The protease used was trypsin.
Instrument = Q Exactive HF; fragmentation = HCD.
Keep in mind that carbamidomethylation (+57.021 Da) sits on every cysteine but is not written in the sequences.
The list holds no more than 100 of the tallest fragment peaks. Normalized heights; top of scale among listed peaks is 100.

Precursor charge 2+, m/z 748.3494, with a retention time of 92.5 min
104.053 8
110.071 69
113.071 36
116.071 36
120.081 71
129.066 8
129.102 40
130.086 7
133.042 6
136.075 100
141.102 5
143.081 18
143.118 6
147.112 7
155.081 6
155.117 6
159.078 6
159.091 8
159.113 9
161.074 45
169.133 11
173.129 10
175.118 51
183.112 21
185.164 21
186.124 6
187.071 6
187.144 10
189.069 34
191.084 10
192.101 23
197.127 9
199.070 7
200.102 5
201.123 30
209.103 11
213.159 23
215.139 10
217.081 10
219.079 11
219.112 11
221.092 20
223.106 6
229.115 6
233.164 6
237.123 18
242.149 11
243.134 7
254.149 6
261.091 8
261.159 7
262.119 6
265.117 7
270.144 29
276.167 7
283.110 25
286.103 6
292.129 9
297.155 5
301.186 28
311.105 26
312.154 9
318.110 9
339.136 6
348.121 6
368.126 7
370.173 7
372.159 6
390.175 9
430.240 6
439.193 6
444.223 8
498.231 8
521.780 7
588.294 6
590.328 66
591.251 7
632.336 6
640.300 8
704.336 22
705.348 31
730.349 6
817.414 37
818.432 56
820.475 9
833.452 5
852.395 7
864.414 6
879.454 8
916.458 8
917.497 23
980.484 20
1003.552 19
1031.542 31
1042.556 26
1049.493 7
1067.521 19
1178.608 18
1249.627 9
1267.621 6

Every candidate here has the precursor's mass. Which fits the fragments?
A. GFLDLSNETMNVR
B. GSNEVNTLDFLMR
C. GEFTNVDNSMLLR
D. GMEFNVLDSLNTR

Selected: D, GMEFNVLDSLNTR. Matching the b and y ions to the spectrum gives 1 for A, 1 for B, 2 for C and 10 for D.

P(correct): 0.90
Peak annotations: y1 at 175.118 | y2 at 276.167 | y5 at 590.328 | y6 at 705.348 | y7 at 818.432 | y8 at 917.497 | y9 at 1031.542 | y10 at 1178.608 | b2 at 189.069 | b3 at 318.110 | a2 at 161.074 | Imm-M at 104.053 | Imm-F at 120.081